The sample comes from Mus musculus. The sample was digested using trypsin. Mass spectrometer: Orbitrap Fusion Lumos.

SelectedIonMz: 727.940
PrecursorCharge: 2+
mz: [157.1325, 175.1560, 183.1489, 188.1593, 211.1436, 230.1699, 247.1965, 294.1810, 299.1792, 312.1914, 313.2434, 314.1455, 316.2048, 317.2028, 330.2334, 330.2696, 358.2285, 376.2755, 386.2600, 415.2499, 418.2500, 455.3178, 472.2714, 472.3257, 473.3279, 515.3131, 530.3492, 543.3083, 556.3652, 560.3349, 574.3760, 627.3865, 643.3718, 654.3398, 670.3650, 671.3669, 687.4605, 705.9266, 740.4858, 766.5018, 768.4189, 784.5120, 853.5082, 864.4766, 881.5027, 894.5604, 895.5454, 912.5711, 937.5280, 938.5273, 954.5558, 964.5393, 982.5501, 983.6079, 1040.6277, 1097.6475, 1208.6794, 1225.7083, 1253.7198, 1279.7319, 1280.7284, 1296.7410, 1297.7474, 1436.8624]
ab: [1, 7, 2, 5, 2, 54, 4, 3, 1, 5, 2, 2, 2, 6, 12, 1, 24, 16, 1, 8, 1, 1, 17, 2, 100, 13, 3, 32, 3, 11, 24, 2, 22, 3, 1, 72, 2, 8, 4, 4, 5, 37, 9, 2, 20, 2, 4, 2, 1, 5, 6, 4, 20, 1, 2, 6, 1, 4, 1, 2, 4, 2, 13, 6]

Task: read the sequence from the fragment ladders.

The neutral mass calculated from the precursor m/z 727.940 and charge 2+ is 1453.865 Da.

y ladder, read from the C-terminal end, beginning with water plus a proton (19.018):
y1 376.2755: +357.2577 = K(+229.16)
y2 473.3279: +97.0524 = P
y3 574.3760: +101.0481 = T
y4 687.4605: +113.0845 = L/I
y5 784.5120: +97.0515 = P
y6 912.5711: +128.0591 = Q
y7 983.6079: +71.0368 = A
y8 1040.6277: +57.0198 = G
y9 1097.6475: +57.0198 = G
Last y ion to whole peptide (MH+): 357.23 = Q with the terminal +229.16

b-ion ladder, read starting at the N-terminus, from a single proton (1.007):
b1 358.2285: +357.2212 = Q with the terminal +229.16
b2 415.2499: +57.0214 = G
b3 472.2714: +57.0215 = G
b4 543.3083: +71.0369 = A
b5 671.3669: +128.0586 = Q
b6 768.4189: +97.0520 = P
b7 881.5027: +113.0838 = L/I
b8 982.5501: +101.0474 = T
(MH+ - H2O) less the final b ion: 454.31 = a gap, perhaps K(+229.16) + P

Match: [+229.1629]-QGGAQPLTPK[+229.1629], calculated mass 1453.866 Da. The steps do not tell L from I, so the letters chosen there are not shown by the ladders.

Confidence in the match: 99%
Marked peaks: 183.1489 is internal PL-CO, 211.1436 is internal PL, 230.1699 is intact tag, 294.1810 is internal PLT-H2O, 312.1914 is internal PLT, 314.1455 is internal GGAQ, 330.2334 is a1, 358.2285 is b1, 376.2755 is y1, 415.2499 is b2, 455.3178 is y2-H2O, 472.2714 is b3, 473.3279 is y2, 515.3131 is a4, 543.3083 is b4, 556.3652 is y3-H2O, 574.3760 is y3, 643.3718 is a5, 654.3398 is b5-NH3, 671.3669 is b5, 687.4605 is y4, 766.5018 is y5-H2O, 768.4189 is b6, 784.5120 is y5, 853.5082 is a7, 864.4766 is b7-NH3, 881.5027 is b7, 894.5604 is y6-H2O, 895.5454 is y6-NH3, 912.5711 is y6, 954.5558 is a8, 964.5393 is b8-H2O, 982.5501 is b8, 983.6079 is y7, 1040.6277 is y8, 1097.6475 is y9